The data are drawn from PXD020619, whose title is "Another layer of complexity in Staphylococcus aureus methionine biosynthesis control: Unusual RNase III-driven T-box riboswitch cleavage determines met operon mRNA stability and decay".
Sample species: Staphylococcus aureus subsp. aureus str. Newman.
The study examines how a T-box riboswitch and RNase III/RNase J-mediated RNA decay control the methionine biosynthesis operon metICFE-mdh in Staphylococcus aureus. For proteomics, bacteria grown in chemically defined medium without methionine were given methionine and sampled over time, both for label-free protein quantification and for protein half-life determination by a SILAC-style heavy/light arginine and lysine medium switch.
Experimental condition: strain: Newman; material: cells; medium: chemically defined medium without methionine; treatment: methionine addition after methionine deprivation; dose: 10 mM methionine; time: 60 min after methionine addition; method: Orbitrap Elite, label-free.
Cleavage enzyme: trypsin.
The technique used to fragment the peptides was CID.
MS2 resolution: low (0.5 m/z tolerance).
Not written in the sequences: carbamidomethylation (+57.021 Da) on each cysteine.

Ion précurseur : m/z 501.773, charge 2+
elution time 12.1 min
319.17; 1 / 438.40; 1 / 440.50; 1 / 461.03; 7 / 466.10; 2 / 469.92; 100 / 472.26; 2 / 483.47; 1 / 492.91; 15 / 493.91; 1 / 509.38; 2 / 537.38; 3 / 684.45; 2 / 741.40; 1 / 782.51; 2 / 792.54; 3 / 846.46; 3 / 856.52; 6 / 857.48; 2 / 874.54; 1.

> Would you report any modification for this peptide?
Modified: yes (oxidation on M6).

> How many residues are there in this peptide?
Peptide length = 9 residues.

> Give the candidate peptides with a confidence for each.
RPLAVM(ox)GDK
How sure: 99%
Also possible: nothing close

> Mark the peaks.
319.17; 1 [y3] / 438.40; 1 [none] / 440.50; 1 [none] / 461.03; 7 [none] / 466.10; 2 [none] / 469.92; 100 [none] / 472.26; 2 [none] / 483.47; 1 [none] / 492.91; 15 [parent-H2O^2] / 493.91; 1 [none] / 509.38; 2 [none] / 537.38; 3 [b5] / 684.45; 2 [b6] / 741.40; 1 [b7] / 782.51; 2 [none] / 792.54; 3 [none] / 846.46; 3 [y8] / 856.52; 6 [b8] / 857.48; 2 [b8 M+1] / 874.54; 1 [none].

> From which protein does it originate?
Uncharacterized protein (NWMN_0775, A0A0H3KF92), residues 94 to 102.

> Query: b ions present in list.
b5, b6, b7 and b8.

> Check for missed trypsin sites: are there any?
No missed cleavages.